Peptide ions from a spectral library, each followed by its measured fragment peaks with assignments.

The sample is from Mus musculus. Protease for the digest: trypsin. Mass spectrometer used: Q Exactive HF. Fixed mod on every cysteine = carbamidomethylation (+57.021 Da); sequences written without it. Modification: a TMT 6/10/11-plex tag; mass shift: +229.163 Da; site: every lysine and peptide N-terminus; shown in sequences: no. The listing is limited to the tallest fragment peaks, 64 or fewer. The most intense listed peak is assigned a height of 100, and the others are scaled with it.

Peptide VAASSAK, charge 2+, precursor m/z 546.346
133.04 2
136.08 6
158.09 3
169.06 1
173.15 4
175.12 7
175.16 3
176.16 5
186.15 4
188.16 10
211.98 4
211.98 5
212.10 2 AAS-H2O internal
213.09 1
218.15 2
229.19 2
230.11 1 AAS internal
230.17 100 cleaved tag
247.20 2
248.18 4
301.24 15 a1
313.24 2
329.24 20 b1
330.23 4
358.23 9
359.21 1
359.25 2 y1-NH3
372.28 2 a2
376.28 31 y1
400.28 12 b2
428.31 3
433.30 4
447.31 10 y2
457.30 3
463.31 2
471.31 5 b3
473.33 3
477.32 2
485.33 8
487.27 5
487.31 2
528.37 2
534.34 4 y3
544.33 3
548.36 1
556.37 4
558.35 5 b4
566.24 3
617.38 2 a5
621.38 5 y4
627.37 2 b5-H2O
635.39 2
645.38 4 b5
692.42 4 y5
716.42 2 b6
734.42 2
734.46 2
763.45 7 y6
862.52 3
933.56 3
934.56 8
937.57 5
ID confidence: confident

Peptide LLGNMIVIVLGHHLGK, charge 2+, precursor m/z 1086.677
120.08 10
136.08 7
138.06 15
141.10 4
155.08 3
168.07 4
169.10 5
171.11 2 LG internal
173.15 2
175.12 8
175.16 2
176.16 6
188.16 9
201.12 2
204.09 4
211.14 2
215.14 5
227.10 2
229.17 3
230.17 100 cleaved tag
243.13 5
248.18 7
251.15 5 HL internal
273.21 3
283.14 2
301.21 11
314.14 5
315.26 20 a1
343.25 30 b1
376.28 20 y1
416.20 2 LGNM internal
428.34 2 a2
433.30 33 y2
436.27 2
445.23 4 LGHH internal
448.28 2
456.34 13 b2
473.33 4
487.29 4
513.36 9 b3
546.38 26 y3
599.41 8 a4
627.40 31 b4
634.34 7
657.38 4
683.44 28 y4
709.04 2
730.45 10 a5
758.44 37 b5
820.50 9 y5
842.48 2
843.53 6 a6
871.53 31 b6
877.52 13 y6
953.57 2 b7-NH3
970.60 31 b7
990.61 8 y7
1083.68 28 b8
1089.67 4 y8
1182.75 9 b9
1202.76 4 y9
1301.82 2 y10
1352.85 5 b11
2015.22 2
ID confidence: confident

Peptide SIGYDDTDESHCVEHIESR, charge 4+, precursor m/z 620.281
136.08 47 imm Y
158.09 8 y1-NH3
171.08 3
173.15 5
175.12 21 y1
175.16 5
188.16 7
193.10 3
197.10 3 SH-CO internal
217.08 5 DT internal
223.16 6 HI-CO internal
225.10 10 SH internal
230.17 100 cleaved tag
245.12 5 y2-NH3
248.18 7
251.15 3 HI internal
262.15 25 y2
267.11 3 EH internal
272.17 6
314.10 6
315.26 7
317.20 20 b1
331.27 3
343.25 12
376.28 49
391.19 12 y3
402.29 8 a2
430.29 20 b2
444.30 3
454.28 8
459.31 3 a3
470.77 3
473.33 6
487.31 60 b3
504.28 14 y4
505.32 7
506.32 9
516.31 5
526.21 5 HCVE internal
539.34 5
559.33 3
571.82 19
573.34 5
585.33 3
588.33 32
602.36 5
603.34 19
616.32 3
622.38 12 a4
641.34 15 y5
650.37 17 b4
667.40 3
689.37 7
701.40 3
765.40 13 b5
768.45 6
770.38 11 y6
869.45 9 y7
880.43 11 b6
897.49 9
1018.52 5
1029.48 16 y8
1082.61 17
1085.62 8
ID confidence: confident

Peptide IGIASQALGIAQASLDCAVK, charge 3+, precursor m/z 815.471
120.08 9
136.08 7
143.12 10 GI-CO internal
155.08 5
157.13 6 IA-CO internal
171.11 8 GI internal
172.11 4 QA-CO internal
173.13 8 SL-CO internal
183.08 7
183.15 5
185.13 8 IA internal
188.16 5
198.09 7 SQ-H2O internal
200.10 23 QA internal
201.12 5 SL internal
211.14 4
216.10 8 SQ internal
230.17 62 cleaved tag
242.15 8 GIA internal
248.18 6
256.09 5
269.12 8 ASQ-H2O internal
271.14 6 AQA internal
287.13 5 ASQ internal
292.70 10
315.26 8 a1
327.21 13
335.73 7
336.22 10
343.25 16 b1
344.73 6
347.10 4 DCA internal
362.20 4
376.28 100 y1
391.24 19
400.25 14
400.28 17 b2
426.76 5
435.77 36
473.33 6
475.34 44 y2
485.36 9 a3
492.31 6
513.36 43 b3
520.82 11
546.38 24 y3
584.40 45 b4
653.42 13 b5-H2O
671.43 18 b5
688.46 8
706.41 33 y4
771.49 8 a6
781.48 11 b6-H2O
799.49 47 b6
821.44 26 y5
842.53 7 a7
870.52 67 b7
934.52 10 y6
983.61 23 b8
1021.55 18 y7
1040.63 66 b9
1092.59 10 y8
1153.71 10 b10
1224.75 6 b11
ID confidence: confident

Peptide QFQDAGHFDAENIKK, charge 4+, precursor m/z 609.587
120.08 19 imm F
136.08 3
167.09 13 GH-CO internal
173.15 4
175.12 9
175.16 4
176.16 7
178.06 4
183.15 6
188.16 7
195.09 10 GH internal
229.17 3
230.17 100 cleaved tag
244.09 4 QD internal
248.18 30
257.14 6 HF-CO internal
263.10 4 FD internal
266.12 6 AGH internal
285.13 6 HF internal
301.24 5
304.16 4
313.24 3
315.26 12
329.24 9
330.23 10 a1
343.25 15
358.23 34 b1
367.27 3 y2++
376.28 26 y1
382.15 3
423.81 5 y3++
447.31 7
477.30 6 a2
480.83 9 y4++
489.36 4
493.26 10
505.30 18 b2
507.25 5 b7++
518.35 5
522.32 5
529.35 3
530.80 6
545.36 4 y5++
576.41 6
580.87 24 y6++
633.36 11 b3
638.30 6 b9++
638.39 19 y7++
676.40 4
711.92 22 y8++
731.35 4 b4-NH3
733.53 4 y2
748.38 59 b4
791.42 3 a5
819.42 21 b5
874.50 6
875.50 18
876.44 44 b6
1003.61 4
1059.62 3
1060.62 5
1118.64 5
1119.64 5
1265.71 6
ID confidence: confident